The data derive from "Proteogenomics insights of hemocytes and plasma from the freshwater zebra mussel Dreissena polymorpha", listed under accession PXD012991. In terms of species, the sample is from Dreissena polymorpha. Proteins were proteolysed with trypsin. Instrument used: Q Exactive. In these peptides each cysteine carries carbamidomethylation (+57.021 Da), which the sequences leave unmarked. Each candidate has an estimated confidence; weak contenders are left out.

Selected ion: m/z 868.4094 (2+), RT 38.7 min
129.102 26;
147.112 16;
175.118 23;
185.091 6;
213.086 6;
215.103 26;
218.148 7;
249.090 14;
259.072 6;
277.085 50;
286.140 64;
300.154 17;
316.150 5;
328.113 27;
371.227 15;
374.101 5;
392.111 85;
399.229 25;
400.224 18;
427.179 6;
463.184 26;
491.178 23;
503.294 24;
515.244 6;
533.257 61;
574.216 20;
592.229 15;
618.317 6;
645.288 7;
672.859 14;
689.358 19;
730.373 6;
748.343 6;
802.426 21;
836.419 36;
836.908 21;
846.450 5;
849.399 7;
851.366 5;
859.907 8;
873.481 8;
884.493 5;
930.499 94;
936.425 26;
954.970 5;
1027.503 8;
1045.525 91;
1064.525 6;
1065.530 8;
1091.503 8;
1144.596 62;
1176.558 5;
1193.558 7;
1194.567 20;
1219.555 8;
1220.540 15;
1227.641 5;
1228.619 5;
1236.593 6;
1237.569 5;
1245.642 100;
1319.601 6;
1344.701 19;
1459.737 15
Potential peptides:
1) M(ox)EDVTVDGALADREAK (99%)
PTMs: oxidation on M1 | Formula: C70H118N20O29S | Calculated monoisotopic mass: 1734.8094 Da | Intensity explained: 65% | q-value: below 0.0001 | From protein: Annexin (DPMN_055249, A0A9D4HQH4)
Annotation: y_1 at 147.112, y_2 at 218.148, y_4 at 503.294, y_5 at 618.317, y_6 at 689.358, y_8 at 873.481, y_9 at 930.499, y_10 at 1045.525, y_11 at 1144.596, y_12 at 1245.642, y_13 at 1344.701, y_13²⁺ at 672.859, y_14 at 1459.737, y_14²⁺ at 730.373, b_2 at 277.085, b_3 at 392.111, b_4 at 491.178, b_5 at 592.229, y_1-H2O at 129.102, y_10-H2O at 1027.503, y_12-H2O at 1227.641, y_12-NH3 at 1228.619, b_2-CH4SO at 213.086, b_2-H2O at 259.072, b_3-CH4SO at 328.113, b_3-H2O at 374.101, b_4-CH4SO at 427.179, b_5-H2O at 574.216, a_2 at 249.090, a_4 at 463.184, parent-NH3²⁺ at 859.907, int DV at 215.103, int LAD at 300.154, int DVT at 316.150